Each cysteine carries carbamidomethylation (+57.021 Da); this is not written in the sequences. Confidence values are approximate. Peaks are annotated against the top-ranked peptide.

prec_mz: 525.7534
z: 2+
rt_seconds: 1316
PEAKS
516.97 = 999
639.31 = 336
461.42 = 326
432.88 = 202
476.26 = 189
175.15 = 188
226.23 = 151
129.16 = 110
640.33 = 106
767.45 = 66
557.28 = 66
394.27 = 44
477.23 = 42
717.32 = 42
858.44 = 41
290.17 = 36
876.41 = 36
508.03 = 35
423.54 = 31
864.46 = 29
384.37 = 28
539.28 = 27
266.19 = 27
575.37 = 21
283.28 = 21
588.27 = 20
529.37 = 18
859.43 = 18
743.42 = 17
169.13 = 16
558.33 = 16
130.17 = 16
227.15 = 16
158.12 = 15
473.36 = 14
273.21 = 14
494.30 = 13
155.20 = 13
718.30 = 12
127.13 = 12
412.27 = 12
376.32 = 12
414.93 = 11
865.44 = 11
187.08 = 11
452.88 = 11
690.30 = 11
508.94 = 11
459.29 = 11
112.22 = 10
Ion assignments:
b(5)-H2O: 557.28
Peptide candidates:
- EGPKYWDR 0.60
Measured neutral mass: 1049.492 Da

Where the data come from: Sample conditions: run type: standard. Precursor fragmentation: HCD. These are synthetic peptides, not a digest.